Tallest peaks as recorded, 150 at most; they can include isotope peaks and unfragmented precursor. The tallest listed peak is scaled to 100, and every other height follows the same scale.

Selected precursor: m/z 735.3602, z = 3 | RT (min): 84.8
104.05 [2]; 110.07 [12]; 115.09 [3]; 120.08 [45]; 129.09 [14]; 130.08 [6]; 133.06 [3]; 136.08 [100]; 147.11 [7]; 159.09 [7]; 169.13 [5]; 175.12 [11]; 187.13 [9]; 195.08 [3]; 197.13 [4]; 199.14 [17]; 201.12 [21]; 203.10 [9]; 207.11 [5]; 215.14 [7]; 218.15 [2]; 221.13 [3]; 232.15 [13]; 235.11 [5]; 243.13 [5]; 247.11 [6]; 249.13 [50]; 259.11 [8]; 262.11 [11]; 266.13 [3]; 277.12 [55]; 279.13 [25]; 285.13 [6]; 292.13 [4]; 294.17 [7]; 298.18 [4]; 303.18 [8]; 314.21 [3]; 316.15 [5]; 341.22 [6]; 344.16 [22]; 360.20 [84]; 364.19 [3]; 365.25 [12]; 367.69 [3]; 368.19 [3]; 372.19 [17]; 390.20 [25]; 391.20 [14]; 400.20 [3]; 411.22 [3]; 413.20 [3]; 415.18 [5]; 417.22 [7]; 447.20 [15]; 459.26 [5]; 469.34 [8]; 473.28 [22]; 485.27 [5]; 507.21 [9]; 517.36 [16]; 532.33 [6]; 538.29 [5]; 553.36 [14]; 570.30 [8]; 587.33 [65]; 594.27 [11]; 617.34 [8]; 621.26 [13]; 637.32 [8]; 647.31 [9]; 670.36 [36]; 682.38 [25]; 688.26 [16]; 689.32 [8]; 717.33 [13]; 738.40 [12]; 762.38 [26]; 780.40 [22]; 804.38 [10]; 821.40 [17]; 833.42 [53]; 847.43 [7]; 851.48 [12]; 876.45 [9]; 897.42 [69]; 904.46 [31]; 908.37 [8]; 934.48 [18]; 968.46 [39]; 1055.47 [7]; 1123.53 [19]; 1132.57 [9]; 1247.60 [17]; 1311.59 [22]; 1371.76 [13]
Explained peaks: 104.05 M immonium, 120.08 F immonium, 136.08 Y immonium, 175.12 y1, 207.11 int(AY-CO), 235.11 int(AY), 259.11 b2-H2O, 294.17 y6++, 303.18 y3, 341.22 int(ILN), 360.20 y4, 372.19 b3-H2O, 390.20 b3, 391.20 int(LNY), 415.18 int(DDLA), 473.28 y5, 485.27 b4-H2O, 507.21 int(YIDD), 570.30 y6-NH3, 587.33 y6, 670.36 y7-CH4SO, 717.33 y7-NH3, 762.38 b6-H2O, 780.40 b6, 833.42 y8-CH4SO, 876.45 b7-NH3, 897.42 y8, 904.46 y9-CH4SO, 968.46 y9, 1123.53 b9, 1132.57 y11-CH4SO, 1247.60 y12-CH4SO, 1311.59 y12
Proposed peptide: EFILNYIDDLAYM(+15.99)NIGAGR, probability 0.99
Mods: oxidation on M13
Formula: C99H150N24O31S
Theoretical neutral mass: 2203.0620 Da
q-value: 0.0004
Precursor neutral mass: 2203.059 Da
Residues whose order the peaks leave open: E1-I3, L4-Y6, Y12-M13, A17-G18

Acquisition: Protein digestion was performed with trypsin.